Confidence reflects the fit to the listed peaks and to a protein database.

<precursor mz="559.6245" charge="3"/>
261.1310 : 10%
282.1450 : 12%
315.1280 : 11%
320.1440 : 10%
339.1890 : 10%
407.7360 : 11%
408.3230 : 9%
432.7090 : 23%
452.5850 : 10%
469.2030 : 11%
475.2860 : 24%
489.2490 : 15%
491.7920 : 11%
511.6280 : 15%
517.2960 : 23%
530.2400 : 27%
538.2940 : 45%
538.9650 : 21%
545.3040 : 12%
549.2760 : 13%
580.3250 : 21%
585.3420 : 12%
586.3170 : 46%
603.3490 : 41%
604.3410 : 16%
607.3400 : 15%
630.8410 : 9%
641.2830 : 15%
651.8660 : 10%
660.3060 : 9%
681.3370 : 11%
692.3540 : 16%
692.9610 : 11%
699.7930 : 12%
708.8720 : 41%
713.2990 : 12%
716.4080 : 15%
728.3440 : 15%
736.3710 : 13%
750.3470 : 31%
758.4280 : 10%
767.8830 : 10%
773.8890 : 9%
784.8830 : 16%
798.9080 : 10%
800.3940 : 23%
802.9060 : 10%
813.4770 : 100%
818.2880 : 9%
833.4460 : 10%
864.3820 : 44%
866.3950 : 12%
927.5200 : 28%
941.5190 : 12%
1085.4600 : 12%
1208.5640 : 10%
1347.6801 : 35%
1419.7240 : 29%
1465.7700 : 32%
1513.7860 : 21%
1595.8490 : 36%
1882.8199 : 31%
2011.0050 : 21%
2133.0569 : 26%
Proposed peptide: M[+15.9949]LDM[+15.9949]KVNPIQGLASK
Assignment confidence: 0.90
Chemical formula: C71H125N19O23S2; Mass error: -7.2 ppm; Explained intensity: 39%; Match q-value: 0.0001; Protein match: Cytochrome c oxidase subunit 4 isoform 1, mitochondrial (COX4I1, P13073); Species: Homo sapiens; Observed mass: 1675.852 Da; Residues whose order the peaks leave open: M1-L2, D3-V6, P8-I9, G11-K15
What each peak is:
475.2860  y5
603.3490  y6
813.4770  y8
927.5200  y9
708.8720  y13^2
261.1310  b2
750.3470  b6
864.3820  b7
432.7090  b7^2
585.3420  y6-H2O
586.3170  y6-NH3
800.3940  b7-CH4SO
538.2940  precursor-CH4SO^3
489.2490  int M[+15.9949]KVN

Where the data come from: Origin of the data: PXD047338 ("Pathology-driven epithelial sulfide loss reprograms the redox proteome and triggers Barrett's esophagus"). The sample derives from Homo sapiens. Sample details: material: esophageal biopsy. enzyme=trypsin. The peptides were measured on timsTOF Pro 2.